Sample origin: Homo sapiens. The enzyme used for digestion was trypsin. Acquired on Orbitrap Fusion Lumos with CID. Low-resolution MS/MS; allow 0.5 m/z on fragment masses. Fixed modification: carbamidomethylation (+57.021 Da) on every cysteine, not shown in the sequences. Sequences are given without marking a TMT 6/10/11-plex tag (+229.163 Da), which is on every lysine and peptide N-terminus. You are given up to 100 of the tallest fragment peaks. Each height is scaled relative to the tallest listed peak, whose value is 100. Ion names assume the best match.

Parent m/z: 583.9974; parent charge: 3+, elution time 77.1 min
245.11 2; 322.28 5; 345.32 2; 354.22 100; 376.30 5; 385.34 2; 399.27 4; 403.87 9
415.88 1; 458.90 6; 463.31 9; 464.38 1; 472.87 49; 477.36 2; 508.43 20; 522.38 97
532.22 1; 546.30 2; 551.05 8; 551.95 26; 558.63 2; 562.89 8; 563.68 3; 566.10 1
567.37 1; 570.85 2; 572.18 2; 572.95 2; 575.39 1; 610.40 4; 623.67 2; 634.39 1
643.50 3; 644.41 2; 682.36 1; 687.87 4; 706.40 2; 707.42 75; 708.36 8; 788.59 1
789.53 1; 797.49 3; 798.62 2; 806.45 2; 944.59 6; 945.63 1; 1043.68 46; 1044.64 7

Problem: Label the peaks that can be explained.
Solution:
- y1, 376.30
- y2, 463.31
- y3, 610.40
- y4, 707.42
- y4++, 354.22
- y5++, 403.87
- b5, 797.49
- b5++, 399.27
- b6, 944.59
- b6++, 472.87
- b7, 1043.68
- b7++, 522.38
- b10++, 687.87
- y4 isotope, 708.36
- b5 isotope, 798.62
- b6 isotope, 945.63
- b7 isotope, 1044.64

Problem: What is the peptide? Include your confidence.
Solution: PHVAYFVPM[Oxidation]SK (99%)

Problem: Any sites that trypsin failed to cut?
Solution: No, none.